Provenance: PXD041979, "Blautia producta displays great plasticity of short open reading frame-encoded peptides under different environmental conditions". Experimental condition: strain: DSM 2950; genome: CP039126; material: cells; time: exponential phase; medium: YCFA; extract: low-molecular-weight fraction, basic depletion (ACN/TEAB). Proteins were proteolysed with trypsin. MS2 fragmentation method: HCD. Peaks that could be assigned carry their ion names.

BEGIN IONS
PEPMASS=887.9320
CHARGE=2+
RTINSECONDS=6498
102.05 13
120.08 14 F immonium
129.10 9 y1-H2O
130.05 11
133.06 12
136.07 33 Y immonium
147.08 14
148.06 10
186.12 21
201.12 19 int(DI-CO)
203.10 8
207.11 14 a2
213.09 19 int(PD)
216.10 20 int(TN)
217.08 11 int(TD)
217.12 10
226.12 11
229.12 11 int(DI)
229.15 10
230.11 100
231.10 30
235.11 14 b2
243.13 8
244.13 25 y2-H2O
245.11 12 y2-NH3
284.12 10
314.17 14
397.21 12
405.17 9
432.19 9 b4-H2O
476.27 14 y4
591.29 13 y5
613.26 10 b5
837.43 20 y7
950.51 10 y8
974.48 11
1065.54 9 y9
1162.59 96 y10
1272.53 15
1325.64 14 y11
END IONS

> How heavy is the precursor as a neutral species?
1773.849 Da = 2 × (m/z − 1.00728).

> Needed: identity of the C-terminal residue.
K, lysine.

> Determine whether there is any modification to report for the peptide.
No, none.

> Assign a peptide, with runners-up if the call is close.
YATNYPDIFVDLTDK - confident, 99%

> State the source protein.
Extracellular solute-binding protein (GXM18_25160, A0ABX6JE70), residues 134 to 148.

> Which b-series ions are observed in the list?
b2 and b5.

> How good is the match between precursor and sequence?
Error in ppm: +1.9 (calculated m/z 887.9303).